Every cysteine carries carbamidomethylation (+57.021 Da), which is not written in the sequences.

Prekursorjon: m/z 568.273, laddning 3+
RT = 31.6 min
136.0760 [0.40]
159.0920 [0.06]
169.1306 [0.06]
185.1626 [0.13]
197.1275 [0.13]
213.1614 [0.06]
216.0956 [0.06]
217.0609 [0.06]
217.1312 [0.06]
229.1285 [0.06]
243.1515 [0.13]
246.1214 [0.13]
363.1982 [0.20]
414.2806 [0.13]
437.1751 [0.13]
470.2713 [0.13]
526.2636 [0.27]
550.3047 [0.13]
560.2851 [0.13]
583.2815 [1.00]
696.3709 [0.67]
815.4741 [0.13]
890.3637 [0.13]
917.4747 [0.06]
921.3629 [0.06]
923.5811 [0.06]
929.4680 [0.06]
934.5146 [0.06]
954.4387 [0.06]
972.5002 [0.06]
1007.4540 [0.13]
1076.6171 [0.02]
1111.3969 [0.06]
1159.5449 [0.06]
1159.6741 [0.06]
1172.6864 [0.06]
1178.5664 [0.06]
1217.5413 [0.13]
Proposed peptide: LVSWYDNELGYSTR
Posterior probability: 0.90
Next best: none close
Modifications: none
Theoretical neutral mass: 1701.7999 Da
Bond coverage: 6 of 13
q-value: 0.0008
Protein: Glyceraldehyde-3-phosphate dehydrogenase (GAPDH, A0A3Q7K878)
Position in protein: 312-325
Observed mass: 1701.797 Da
Marked peaks: 363.1982 is y3, 526.2636 is y4, 583.2815 is y5, 696.3709 is y6, 1217.5413 is y10, 213.1614 is b2, 1007.4540 is b8, 1159.5449 is b10-18, 185.1626 is a2, 136.0760 is immonium Y, 159.0920 is immonium W

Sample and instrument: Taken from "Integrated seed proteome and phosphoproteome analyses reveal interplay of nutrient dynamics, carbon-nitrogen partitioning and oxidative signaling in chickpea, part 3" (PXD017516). The biological material was derived from Cicer arietinum. enzyme=trypsin. The mass spectrometer was TripleTOF 6600.